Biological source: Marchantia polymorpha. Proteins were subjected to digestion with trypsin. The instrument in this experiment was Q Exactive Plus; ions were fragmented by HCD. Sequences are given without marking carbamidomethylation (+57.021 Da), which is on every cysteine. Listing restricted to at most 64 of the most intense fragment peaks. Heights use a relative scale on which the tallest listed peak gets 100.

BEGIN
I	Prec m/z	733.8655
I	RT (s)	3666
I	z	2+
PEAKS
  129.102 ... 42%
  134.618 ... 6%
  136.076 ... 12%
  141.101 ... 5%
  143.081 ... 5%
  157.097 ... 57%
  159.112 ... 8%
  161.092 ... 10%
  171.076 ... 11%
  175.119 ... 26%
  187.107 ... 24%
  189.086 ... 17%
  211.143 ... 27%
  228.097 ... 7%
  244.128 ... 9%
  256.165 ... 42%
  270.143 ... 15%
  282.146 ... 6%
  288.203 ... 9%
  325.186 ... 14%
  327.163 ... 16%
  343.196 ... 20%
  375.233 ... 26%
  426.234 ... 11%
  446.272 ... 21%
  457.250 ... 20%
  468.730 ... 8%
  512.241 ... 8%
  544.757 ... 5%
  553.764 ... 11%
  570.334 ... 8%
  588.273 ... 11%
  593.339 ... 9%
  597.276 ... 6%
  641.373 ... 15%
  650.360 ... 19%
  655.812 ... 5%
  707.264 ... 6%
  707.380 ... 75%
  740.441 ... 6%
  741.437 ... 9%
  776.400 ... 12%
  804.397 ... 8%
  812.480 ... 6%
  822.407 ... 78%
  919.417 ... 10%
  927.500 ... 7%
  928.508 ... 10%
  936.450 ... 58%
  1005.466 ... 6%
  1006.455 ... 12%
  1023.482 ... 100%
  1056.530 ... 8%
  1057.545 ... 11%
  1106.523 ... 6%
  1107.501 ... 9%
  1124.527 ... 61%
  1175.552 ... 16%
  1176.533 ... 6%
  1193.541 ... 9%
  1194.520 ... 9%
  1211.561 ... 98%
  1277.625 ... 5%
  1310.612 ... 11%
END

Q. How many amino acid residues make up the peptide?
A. Number of residues: 15.

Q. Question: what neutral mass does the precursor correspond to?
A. 1465.716 Da; that is (m/z − 1.00728) times 2.

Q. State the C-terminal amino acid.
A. Arginine, symbol R.

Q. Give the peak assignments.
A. y_1 = 175.119 | y_2 = 288.203 | y_3 = 375.233 | y_4 = 446.272 | y_5 = 593.339 | y_6 = 650.360 | y_7 = 707.380 | y_8 = 822.407 | y_9 = 936.450 | y_9²⁺ = 468.730 | y_10 = 1023.482 | y_10²⁺ = 512.241 | y_11 = 1124.527 | y_12 = 1211.561 | y_13²⁺ = 655.812 | b_2 = 157.097 | b_3 = 256.165 | b_4 = 343.196 | y_8-H2O = 804.397 | y_9-NH3 = 919.417 | y_10-H2O = 1005.466 | y_10-NH3 = 1006.455 | y_11-H2O = 1106.523 | y_11-NH3 = 1107.501 | y_11-H2O²⁺ = 553.764 | y_12-H2O = 1193.541 | y_12-H2O²⁺ = 597.276 | b_4-H2O = 325.186 | b_5-H2O = 426.234 | a_2 = 129.102 | internal VS-CO = 159.112 | internal ST-CO = 161.092 | internal ST-H2O = 171.076 | internal VS = 187.107 | internal ST = 189.086

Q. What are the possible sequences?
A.
1. GVVSTSNN(deam)GGFASIR: 99%